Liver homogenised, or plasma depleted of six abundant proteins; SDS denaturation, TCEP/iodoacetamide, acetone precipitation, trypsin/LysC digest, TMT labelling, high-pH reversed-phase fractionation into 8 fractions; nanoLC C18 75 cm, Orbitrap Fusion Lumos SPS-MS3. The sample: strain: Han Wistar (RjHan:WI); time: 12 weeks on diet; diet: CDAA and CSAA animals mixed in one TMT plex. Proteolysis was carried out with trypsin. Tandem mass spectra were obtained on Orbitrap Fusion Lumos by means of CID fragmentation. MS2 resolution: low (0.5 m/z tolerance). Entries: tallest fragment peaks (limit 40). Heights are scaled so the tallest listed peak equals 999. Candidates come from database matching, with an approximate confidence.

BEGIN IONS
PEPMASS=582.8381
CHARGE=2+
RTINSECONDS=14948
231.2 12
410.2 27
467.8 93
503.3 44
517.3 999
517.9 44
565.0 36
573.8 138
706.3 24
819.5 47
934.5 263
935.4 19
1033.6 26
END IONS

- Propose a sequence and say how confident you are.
  (+229.16)-TLDFIDVL
Probability correct: 99%

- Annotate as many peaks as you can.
  934.5	b6
573.8	parent-H2O++
819.5	b5
1033.6	b7
706.3	b4
935.4	b6 isotope
231.2	y2

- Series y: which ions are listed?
  y2.

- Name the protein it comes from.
  Cytochrome P450 4F1 (Cyp4f1, P33274), residues 295 to 302; it is shared, with other genes numbering 11.

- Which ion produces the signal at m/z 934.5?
  The annotation at m/z 934.5 is b6, which stands for the first 6 residues (TLDFID), charge 1+.